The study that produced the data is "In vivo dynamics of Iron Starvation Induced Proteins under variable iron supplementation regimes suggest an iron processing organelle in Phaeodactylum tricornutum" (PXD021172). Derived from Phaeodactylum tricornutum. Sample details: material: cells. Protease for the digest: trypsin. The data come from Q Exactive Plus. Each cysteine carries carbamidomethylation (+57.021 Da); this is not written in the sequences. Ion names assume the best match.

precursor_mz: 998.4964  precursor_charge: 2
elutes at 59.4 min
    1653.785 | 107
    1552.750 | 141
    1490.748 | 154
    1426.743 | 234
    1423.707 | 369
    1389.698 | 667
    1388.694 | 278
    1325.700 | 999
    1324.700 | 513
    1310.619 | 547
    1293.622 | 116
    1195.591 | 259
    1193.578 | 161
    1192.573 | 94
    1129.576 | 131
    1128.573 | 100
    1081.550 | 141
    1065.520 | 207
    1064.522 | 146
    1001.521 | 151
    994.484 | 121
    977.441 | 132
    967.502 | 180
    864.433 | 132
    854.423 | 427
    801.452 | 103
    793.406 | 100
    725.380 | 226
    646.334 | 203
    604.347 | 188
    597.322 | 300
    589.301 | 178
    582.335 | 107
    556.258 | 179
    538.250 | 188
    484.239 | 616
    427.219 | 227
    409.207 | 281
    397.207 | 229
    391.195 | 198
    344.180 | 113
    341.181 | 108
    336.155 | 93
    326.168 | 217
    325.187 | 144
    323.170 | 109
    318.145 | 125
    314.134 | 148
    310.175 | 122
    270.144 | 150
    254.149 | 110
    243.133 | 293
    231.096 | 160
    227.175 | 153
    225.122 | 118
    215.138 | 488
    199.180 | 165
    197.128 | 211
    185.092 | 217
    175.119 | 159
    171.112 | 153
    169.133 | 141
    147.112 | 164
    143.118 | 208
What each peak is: 143.118 is a2; 171.112 is b2; 175.119 is y1; 254.149 is b3-H2O; 341.181 is b4-H2O; 582.335 is y6-CH4SO; 589.301 is b6-H2O; 646.334 is y6; 793.406 is y7; 864.433 is y8; 1064.522 is y10; 1193.578 is y11; 1389.698 is y13; 1426.743 is y14-CH4SO; 1490.748 is y14
Suggested sequence: GITSFTPVQ(deam)AEAFGPVM(ox)AR
Estimated confidence: 85%
Alternatives: none in contention
Modified residues: deamidation on Q9 and oxidation on M17; Elemental formula: C89H138N22O28S; Matched intensity: 20%; Organism: Phaeodactylum tricornutum; Residues whose order the peaks leave open: G1-I2, T3-F5, P7-V8, A10-E11, G14-A18